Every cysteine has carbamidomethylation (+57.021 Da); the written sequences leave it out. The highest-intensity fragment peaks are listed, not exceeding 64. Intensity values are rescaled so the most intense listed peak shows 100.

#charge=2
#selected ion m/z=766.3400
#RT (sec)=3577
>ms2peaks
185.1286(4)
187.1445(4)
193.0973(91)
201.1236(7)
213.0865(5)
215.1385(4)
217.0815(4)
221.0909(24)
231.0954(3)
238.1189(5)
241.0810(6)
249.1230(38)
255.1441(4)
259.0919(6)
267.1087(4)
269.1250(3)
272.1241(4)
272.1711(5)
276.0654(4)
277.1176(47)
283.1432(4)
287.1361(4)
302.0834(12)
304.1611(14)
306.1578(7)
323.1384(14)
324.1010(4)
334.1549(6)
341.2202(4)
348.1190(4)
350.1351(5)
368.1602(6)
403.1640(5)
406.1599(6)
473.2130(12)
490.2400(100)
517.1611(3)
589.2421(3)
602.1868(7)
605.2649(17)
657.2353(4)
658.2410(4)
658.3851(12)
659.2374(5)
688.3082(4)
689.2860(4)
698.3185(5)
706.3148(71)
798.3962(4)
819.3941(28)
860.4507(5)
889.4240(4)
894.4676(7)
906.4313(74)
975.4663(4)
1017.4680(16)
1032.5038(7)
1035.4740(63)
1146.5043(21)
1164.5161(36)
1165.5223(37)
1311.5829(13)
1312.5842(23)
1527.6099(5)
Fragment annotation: 304.1611 [y2+ +ER], 490.2400 [y3+ +W], 605.2649 [y4+ +D], 706.3148 [y5+ +T], 819.3941 [y6+ +I], 906.4313 [y7+ +S], 1035.4740 [y8+ +E], 1164.5161 [y9+ +E], 1311.5829 [y10+ +F], 221.0909 [b2+ +GY], 368.1602 [b3+ +F], 287.1361 [y2-NH3+], 473.2130 [y3-NH3+], 688.3082 [y5-H2O+], 689.2860 [y5-NH3+], 1017.4680 [y8-H2O+], 1146.5043 [y9-H2O+], 193.0973 [a2+], 187.1445 [int. IT-CO], 201.1236 [int. SI], 215.1385 [int. IT], 217.0815 [int. ES], 231.0954 [int. EE-CO], 241.0810 [int. EE-H2O], 249.1230 [int. FE-CO], 259.0919 [int. EE], 277.1176 [int. FE], 403.1640 [int. TDW], 406.1599 [int. FEE], 1165.5223 [y9+ M+1]
Leading candidate: GYFEESITDWER
Confidence: 99%
Mods: none
Chemical formula: C69H94N16O24
Theoretical neutral mass: 1530.6627 Da
Intensity explained: 79%
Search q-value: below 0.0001
From protein: Dynein heavy chain (LMXM_28_0610, E9AZM2)
Position in protein: 1098-1109
Taxon: Leishmania mexicana
Measured neutral mass: 1530.665 Da

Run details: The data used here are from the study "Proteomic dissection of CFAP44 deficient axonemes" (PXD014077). Biological source: Leishmania mexicana MHOM/GT/2001/U1103. Sample conditions: strain: MHOM/GT/2001/U1103 Cas9 T7; material: flagellar skeletons (axonemes) of promastigotes; genotype: parental (Cas9 T7); extract: detergent- and salt-insoluble flagellar skeleton fraction. The enzyme used for digestion was trypsin. The spectra come from Q Exactive, and fragmentation was by HCD.